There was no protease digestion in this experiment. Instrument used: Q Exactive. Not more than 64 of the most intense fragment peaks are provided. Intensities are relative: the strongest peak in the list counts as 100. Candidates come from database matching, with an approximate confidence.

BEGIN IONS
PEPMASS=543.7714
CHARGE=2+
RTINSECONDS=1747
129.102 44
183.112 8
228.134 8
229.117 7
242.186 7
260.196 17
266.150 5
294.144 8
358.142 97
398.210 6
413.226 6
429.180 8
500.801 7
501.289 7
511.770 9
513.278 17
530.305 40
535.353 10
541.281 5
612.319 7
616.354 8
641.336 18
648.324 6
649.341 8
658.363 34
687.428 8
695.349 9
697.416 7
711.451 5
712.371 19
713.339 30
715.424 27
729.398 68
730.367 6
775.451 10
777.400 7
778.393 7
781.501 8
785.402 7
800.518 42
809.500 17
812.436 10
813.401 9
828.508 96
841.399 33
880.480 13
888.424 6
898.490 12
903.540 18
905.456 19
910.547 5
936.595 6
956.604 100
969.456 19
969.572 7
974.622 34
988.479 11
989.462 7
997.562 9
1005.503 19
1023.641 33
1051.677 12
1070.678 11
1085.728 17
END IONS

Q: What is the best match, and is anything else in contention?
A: (pyro)-QVM(ox)AQRQQV
Conf.: 99%

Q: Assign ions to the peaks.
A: a2+ (183.112); y2-H2O+ (228.134); y2-NH3+ (229.117); b3-CH4SO+ (294.144); b3+ (358.142); int(QRQ) (413.226); b4+ (429.180); precursor-CH4SO++ (511.770); y4-NH3+ (513.278); y4+ (530.305); int(QRQQ) (541.281); y5-NH3+ (641.336); b6-CH4SO+ (649.341); y5+ (658.363); y6-NH3+ (712.371); b6+ (713.339); y6+ (729.398); b7-CH4SO+ (777.400); y7-CH4SO+ (812.436); a7+ (813.401); b7+ (841.399); b8-CH4SO+ (905.456); b8+ (969.456)

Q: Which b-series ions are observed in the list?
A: b3, b4, b6, b7 and b8.